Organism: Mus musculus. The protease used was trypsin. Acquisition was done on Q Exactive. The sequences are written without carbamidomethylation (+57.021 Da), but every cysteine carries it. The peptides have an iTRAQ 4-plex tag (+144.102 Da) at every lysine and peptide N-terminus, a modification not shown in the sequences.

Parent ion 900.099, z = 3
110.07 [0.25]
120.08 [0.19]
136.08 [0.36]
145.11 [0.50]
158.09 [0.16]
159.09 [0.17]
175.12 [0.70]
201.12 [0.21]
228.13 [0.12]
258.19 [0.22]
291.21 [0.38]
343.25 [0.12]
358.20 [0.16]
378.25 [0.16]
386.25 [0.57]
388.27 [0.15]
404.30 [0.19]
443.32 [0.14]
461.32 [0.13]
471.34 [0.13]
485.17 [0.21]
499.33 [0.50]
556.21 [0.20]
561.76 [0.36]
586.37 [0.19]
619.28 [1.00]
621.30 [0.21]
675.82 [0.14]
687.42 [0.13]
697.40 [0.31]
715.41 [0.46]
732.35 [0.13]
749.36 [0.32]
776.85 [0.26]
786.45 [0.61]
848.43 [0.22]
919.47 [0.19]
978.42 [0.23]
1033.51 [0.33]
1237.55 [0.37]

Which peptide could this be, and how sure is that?
* DALRDEYDDLSDLNAVQMESVR: 99%

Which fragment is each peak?
175.12: y1; 621.30: y5; 749.36: y6; 848.43: y7; 919.47: y8; 1033.51: y9; 358.20: b5(2+); 561.76: b8(2+); 1237.55: b9; 619.28: b9(2+); 675.82: b10(2+); 776.85: b12(2+); 158.09: y1-17; 201.12: LS internal; 228.13: LN internal; 136.08: immonium Y; 145.11: cleaved tag

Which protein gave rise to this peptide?
Membrane-associated progesterone receptor component 2 (Pgrmc2, Q80UU9), residues 157 to 178.

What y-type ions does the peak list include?
y1, y5, y6, y7, y8 and y9.

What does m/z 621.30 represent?
The signal at m/z 621.30 is annotated y5: the last 5 residues (MESVR), charge 1+.

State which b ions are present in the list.
b5, b8, b9, b10 and b12.